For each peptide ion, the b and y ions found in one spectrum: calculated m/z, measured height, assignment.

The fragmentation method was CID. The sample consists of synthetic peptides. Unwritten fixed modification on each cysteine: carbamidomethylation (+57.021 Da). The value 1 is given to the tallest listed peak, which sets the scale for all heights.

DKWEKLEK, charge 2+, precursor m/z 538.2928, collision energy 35
	480.779  1.00 y7++
	832.456  0.76 y6
	646.377  0.23 y5
	517.334  0.14 y4
	929.473  0.14 b7
	430.208  0.11 b3
	244.129  0.08 b2
	389.239  0.07 y3
	559.251  0.06 b4
	687.346  0.05 b5
	800.430  0.05 b6
	416.732  0.04 y6++
	276.155  0.03 y2
	465.240  0.03 b7++

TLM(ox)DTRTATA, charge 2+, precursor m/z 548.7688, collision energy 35
	882.399  1.00 y8
	504.245  0.88 b9++
	735.363  0.72 y7
	906.435  0.63 b8
	441.703  0.58 y8++
	734.350  0.33 b6
	453.721  0.19 b8++
	498.245  0.19 y9++
	191.103  0.18 y2
	215.139  0.18 b2
	477.201  0.16 b4
	519.289  0.16 y5
	620.336  0.12 y6
	835.398  0.10 b7
	578.249  0.08 b5
	362.174  0.05 b3
	363.187  0.05 y4
	418.203  0.05 b7++
	262.140  0.02 y3
	368.185  0.01 y7++

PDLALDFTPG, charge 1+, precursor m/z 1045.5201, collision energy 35
	873.435  1.00 b8
	625.319  0.24 b6
	772.388  0.17 b7
	510.292  0.05 b5
	397.208  0.03 b4
	970.488  0.02 b9
	720.356  0.01 y7

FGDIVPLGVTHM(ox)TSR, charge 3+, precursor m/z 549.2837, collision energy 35
	607.322  1.00 y11++
	721.377  0.54 y13++
	557.787  0.45 y10++
	749.888  0.36 y14++
	663.864  0.28 y12++
	532.277  0.24 b5
	320.124  0.17 b3
	433.208  0.11 b4
	748.341  0.06 y6
	205.097  0.05 b2
	452.719  0.04 y8++
	509.261  0.04 y9++
	904.431  0.04 y8
	647.293  0.03 y5
	510.234  0.02 y4
	374.674  0.01 y6++

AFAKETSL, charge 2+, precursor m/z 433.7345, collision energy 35
	648.356  1.00 y6
	219.134  0.38 y2
	735.367  0.20 b7
	577.319  0.12 y5
	398.216  0.09 y7++
	290.150  0.06 b3
	132.102  0.04 y1
	368.187  0.03 b7++
	418.245  0.03 b4
	320.182  0.02 y3
	547.287  0.01 b5

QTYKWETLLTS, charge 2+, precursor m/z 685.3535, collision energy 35
	632.832  1.00 b10++
	582.308  0.48 b9++
	1163.609  0.27 b9
	1050.526  0.21 b8
	663.356  0.16 y6
	525.766  0.13 b8++
	207.098  0.11 y2
	320.182  0.11 y3
	521.272  0.06 b4
	534.313  0.06 y5
	836.394  0.06 b6
	937.441  0.06 b7
	433.266  0.05 y4
	1140.594  0.05 y9
	230.114  0.03 b2
	570.800  0.03 y9++
	621.324  0.03 y10++
	849.435  0.03 y7
	977.530  0.03 y8
	489.269  0.02 y8++
	707.351  0.02 b5

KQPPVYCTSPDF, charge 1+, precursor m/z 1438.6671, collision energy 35
	1182.514  1.00 y10
	1273.588  0.15 b11
	1061.508  0.10 b9
	974.476  0.03 b8
	713.398  0.02 b6
	873.429  0.02 b7
	889.340  0.02 y7
	1085.461  0.02 y9
	1310.572  0.02 y11